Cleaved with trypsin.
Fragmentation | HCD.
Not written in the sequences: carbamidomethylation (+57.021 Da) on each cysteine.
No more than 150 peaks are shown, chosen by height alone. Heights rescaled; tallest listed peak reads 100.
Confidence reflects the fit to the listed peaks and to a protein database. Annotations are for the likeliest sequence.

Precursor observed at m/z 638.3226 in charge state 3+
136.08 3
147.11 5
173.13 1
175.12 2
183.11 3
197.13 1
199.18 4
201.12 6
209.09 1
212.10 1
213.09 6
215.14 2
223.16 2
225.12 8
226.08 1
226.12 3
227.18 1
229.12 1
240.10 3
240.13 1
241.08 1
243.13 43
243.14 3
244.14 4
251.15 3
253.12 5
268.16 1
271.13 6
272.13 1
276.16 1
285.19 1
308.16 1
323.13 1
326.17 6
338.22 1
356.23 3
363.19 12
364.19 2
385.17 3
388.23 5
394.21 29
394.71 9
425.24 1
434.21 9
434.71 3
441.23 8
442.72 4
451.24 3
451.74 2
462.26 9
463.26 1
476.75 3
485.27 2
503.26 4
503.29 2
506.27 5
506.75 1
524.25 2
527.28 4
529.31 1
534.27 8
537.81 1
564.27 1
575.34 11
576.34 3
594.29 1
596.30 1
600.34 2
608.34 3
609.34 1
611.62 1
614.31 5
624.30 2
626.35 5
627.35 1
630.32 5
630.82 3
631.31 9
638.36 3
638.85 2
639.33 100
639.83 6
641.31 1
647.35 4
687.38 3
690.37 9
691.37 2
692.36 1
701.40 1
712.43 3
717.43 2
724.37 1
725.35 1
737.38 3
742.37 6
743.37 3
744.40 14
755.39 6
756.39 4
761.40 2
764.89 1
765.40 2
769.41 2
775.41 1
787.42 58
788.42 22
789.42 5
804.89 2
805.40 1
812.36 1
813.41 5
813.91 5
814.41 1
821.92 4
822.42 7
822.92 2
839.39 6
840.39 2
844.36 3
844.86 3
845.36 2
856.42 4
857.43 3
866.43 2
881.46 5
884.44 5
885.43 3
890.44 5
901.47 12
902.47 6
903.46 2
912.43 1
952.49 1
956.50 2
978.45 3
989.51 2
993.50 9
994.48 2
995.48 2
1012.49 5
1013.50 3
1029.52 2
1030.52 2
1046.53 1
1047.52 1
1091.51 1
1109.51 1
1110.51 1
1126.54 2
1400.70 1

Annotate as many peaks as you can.
mz,ion
147.11,y1 +K
276.16,y2 +E
363.19,y3 +S
462.26,y4 +V
575.34,y5 +I
690.37,y6 +D
787.42,y7 +P
394.21,y7 2+
901.47,y8 +N
451.24,y8 2+
1029.52,y9 +Q
1400.70,y12 +LEE
764.89,y13 2+ +K
821.92,y14 2+ +N
271.13,b2 +[+42.0106]-DI
385.17,b3 +N
626.35,b5 +KL
755.39,b6 +E
884.44,b7 +E
442.72,b7 2+
1012.49,b8 +Q
506.75,b8 2+
1126.54,b9 +N
769.41,y7-H2O
813.41,y14-NH3 2+
253.12,b2-H2O
608.34,b5-H2O
737.38,b6-H2O
866.43,b7-H2O
434.21,b7-NH3 2+
994.48,b8-H2O
1109.51,b9-NH3
243.13,a2
201.12,internal DI-CO
212.10,internal NP
213.09,internal PD
229.12,internal DI
243.14,internal NK
326.17,internal PDI
356.23,internal INK
425.24,internal PDIV
485.27,internal NKLE
641.31,internal PDIVSE
244.14,a2 M+1
272.13,b2 M+1
364.19,y3 M+1
394.71,y7 2+ M+1
434.71,b7-NH3 2+ M+1
451.74,y8 2+ M+1
463.26,y4 M+1
576.34,y5 M+1
609.34,b5-H2O M+1
627.35,b5 M+1
691.37,y6 M+1
756.39,b6 M+1
788.42,y7 M+1
789.42,y7 M+2
813.91,y14-NH3 2+ M+1
814.41,y14-NH3 2+ M+2
822.42,y14 2+ M+1
822.92,y14 2+ M+2
885.43,b7 M+1
902.47,y8 M+1
995.48,b8-H2O M+1
1013.50,b8 M+1
1110.51,b9-NH3 M+1

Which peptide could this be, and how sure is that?
  [+42.0106]-DINKLEEQNPDIVSEK (0.99)

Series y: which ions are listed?
y1, y2, y3, y4, y5, y6, y7, y8, y9, y12, y13 and y14.

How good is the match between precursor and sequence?
By calculation the m/z is 638.3215, which means an error of +1.8 ppm.

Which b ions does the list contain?
b2, b3, b5, b6, b7, b8 and b9.